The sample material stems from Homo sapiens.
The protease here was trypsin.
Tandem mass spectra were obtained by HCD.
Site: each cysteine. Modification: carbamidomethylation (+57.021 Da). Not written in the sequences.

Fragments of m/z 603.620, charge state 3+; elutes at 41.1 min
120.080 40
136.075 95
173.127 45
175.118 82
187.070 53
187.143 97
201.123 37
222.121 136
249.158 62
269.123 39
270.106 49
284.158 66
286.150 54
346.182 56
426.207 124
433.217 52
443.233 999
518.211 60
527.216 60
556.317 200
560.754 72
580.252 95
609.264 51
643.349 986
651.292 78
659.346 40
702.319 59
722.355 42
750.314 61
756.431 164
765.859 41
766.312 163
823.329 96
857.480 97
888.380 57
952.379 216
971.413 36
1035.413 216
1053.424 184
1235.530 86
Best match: REFM[Oxidation]ADGETISLPGNR
Estimated probability: 0.99
Modifications: oxidation on M4
Elemental formula: C75H121N23O27S
Organism: Homo sapiens
Neutral mass: 1807.838 Da
Order not fixed by the main ion series: R1-E2, G14-N15
Interpreted peaks: imm. F at 120.08, IS-CO internal at 173.13, y1 at 175.12, AD internal at 187.07, IS internal at 201.12, y4^2+ at 222.12, b2-NH3 at 269.12, b2 at 286.15, y3 at 346.18, y4-NH3 at 426.21, b3 at 433.22, y4 at 443.23, b9-H2O^2+ at 518.21, b9^2+ at 527.22, y5 at 556.32, b4 at 580.25, y6 at 643.35, b5 at 651.29, b6-CH4SO at 702.32, y7 at 756.43, b6 at 766.31, b7 at 823.33, y8 at 857.48, b8-CH4SO at 888.38, b8 at 952.38, b9-H2O at 1035.41, b9 at 1053.42, b11-H2O at 1235.53